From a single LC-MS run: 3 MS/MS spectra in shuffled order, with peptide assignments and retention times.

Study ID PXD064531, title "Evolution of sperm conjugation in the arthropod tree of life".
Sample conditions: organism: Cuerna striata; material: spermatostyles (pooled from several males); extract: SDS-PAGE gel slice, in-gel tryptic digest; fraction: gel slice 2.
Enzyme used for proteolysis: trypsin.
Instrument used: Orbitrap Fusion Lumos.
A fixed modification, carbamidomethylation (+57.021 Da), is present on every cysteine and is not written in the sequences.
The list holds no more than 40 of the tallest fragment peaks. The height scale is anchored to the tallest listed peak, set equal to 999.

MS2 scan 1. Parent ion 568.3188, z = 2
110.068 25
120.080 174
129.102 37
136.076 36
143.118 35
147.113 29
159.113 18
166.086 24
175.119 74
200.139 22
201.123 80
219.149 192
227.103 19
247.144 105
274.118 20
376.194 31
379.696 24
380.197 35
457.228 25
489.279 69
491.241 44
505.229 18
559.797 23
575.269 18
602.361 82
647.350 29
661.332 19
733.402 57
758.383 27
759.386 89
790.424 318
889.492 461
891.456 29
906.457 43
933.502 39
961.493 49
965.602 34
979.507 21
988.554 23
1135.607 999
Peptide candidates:
* FVVGMLLSNR - high
Assignments: 120.080 imm F | 175.119 y1 | 201.123 int. LS | 219.149 a2 | 247.144 b2 | 376.194 y3 | 489.279 y4 | 602.361 y5 | 733.402 y6 | 790.424 y7 | 889.492 y8 | 988.554 y9
Eluted at 86.7 min

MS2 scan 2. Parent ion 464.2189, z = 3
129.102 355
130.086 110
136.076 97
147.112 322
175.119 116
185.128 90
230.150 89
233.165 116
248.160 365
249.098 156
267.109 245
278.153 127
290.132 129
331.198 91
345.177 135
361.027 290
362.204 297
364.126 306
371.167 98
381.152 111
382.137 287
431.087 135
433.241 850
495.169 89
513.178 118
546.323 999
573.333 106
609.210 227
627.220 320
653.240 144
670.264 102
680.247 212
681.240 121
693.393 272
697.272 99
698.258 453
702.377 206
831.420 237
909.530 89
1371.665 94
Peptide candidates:
* EHN(+0.98)MNAFLANTK - high
Assignments: 129.102 y1-H2O | 130.086 y1-NH3 | 147.112 y1 | 185.128 int. LA | 230.150 y2-H2O | 248.160 y2 | 249.098 b2-H2O | 267.109 b2 | 345.177 y3-NH3 | 362.204 y3 | 364.126 b3-H2O | 382.137 b3 | 433.241 y4 | 495.169 b4-H2O | 513.178 b4 | 546.323 y5 | 609.210 b5-H2O | 627.220 b5 | 670.264 a6 | 680.247 b6-H2O | 693.393 y6 | 698.258 b6
Eluted at 55.5 min

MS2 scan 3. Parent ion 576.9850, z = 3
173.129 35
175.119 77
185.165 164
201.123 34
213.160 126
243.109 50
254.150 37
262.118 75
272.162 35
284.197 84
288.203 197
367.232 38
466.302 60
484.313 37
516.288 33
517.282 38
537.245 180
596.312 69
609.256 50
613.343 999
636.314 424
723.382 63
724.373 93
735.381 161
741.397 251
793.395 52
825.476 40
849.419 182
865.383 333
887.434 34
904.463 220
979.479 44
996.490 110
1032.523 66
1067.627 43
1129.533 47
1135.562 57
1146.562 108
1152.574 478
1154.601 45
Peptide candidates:
* VLAVTVNQYQPNQVR - high
Assignments: 173.129 int. VT-CO | 175.119 y1 | 185.165 a2 | 201.123 int. VT | 213.160 b2 | 243.109 int. NQ | 254.150 int. AVT-H2O | 272.162 int. AVT | 284.197 b3 | 466.302 b5-H2O | 484.313 b5 | 516.288 y4 | 596.312 y5-NH3 | 613.343 y5 | 723.382 y12++ | 724.373 y6-NH3 | 741.397 y6 | 825.476 b8 | 887.434 y7-NH3 | 904.463 y7 | 1032.523 y8 | 1129.533 y9-NH3 | 1146.562 y9
Eluted at 66.0 min